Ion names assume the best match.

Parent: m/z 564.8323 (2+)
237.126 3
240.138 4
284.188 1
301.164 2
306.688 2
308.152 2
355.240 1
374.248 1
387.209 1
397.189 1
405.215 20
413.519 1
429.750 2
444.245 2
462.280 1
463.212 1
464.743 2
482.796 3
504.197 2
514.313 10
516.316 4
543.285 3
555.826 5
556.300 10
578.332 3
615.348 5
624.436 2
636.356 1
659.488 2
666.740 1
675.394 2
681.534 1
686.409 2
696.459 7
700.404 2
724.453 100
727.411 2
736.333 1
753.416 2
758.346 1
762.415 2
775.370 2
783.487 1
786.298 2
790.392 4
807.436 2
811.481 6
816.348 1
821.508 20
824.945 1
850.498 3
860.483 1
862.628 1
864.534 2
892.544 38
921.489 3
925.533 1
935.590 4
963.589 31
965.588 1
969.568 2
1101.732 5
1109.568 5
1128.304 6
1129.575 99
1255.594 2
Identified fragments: 237.13 [y2]; 308.15 [y3]; 405.22 [y4]; 615.35 [y6]; 762.42 [y7]; 514.31 [b4]; 724.45 [b6]; 821.51 [b7]; 892.54 [b8]; 963.59 [b9]; 387.21 [y4-H2O]; 696.46 [a6]; 935.59 [a9]; 555.83 [prec-H2O^2]; 556.30 [prec-NH3^2]; 240.14 [int PAA]
Ranking:
#1 RPLFPLPAAF - high
Modified residues: none; Elemental formula: C57H85N13O11; Monoisotopic mass: 1127.6492 Da; Protein: NFU1 iron-sulfur cluster scaffold homolog, mitochondrial (NFU1, Q9UMS0); Protein's organism: Homo sapiens; Stretches of unproven order: R1-L3, P5-L6

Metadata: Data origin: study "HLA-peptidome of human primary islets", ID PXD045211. Organism(s): Homo sapiens. Experimental condition: material: pancreatic islets; clinical group: non-diabetic donor; treatment: none (untreated); extract: HLA class I-bound peptides (W6/32 immunoprecipitation). No enzymatic digestion preceded the measurement of these peptides. Instrument | timsTOF SCP.